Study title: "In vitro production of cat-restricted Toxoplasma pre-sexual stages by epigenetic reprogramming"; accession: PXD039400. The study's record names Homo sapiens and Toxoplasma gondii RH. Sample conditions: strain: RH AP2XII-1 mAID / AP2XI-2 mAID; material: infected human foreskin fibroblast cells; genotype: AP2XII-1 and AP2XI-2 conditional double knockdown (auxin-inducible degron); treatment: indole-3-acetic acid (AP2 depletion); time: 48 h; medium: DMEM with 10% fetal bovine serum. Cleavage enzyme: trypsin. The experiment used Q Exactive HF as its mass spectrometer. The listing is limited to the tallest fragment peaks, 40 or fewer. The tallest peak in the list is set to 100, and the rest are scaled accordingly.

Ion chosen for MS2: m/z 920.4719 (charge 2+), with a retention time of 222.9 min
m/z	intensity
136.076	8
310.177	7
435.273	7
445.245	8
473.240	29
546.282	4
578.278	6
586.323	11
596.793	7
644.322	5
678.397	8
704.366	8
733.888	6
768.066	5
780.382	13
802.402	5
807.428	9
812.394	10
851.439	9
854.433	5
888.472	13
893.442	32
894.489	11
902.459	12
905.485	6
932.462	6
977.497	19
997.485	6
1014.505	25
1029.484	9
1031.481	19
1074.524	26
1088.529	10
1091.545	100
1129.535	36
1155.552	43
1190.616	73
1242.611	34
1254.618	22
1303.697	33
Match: (-17.03)-QVVYLVNM(+15.99)SEKDFIR
Confidence in the match: high
PTMs: cyclisation to pyroglutamate on the N-terminus and oxidation on M8; Molecular formula: C83H130N20O25S; Theoretical neutral mass: 1838.9237 Da; Share of listed intensity explained: 53%; Backbone bonds with an ion: 6 of 14; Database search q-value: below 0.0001; Measured neutral mass: 1838.929 Da; Order not fixed by the main ion series: Q1-V3, N7-E10, K11-D12, F13-R15
Ion assignments: {"y_3 +FIR": 435.27, "y_5 +KD": 678.40, "y_9": 1155.55, "y_9^2": 578.28, "y_10 +V": 1254.62, "b_3 +(-17.03)-QVV": 310.18, "b_4 +Y": 473.24, "b_5 +L": 586.32, "y_9-CH4SO": 1091.55, "y_9-CH4SO^2": 546.28, "y_10-CH4SO": 1190.62, "y_11-CH4SO": 1303.70, "a_4": 445.25, "precursor-CH4SO^2": 888.47, "imm. Y": 136.08}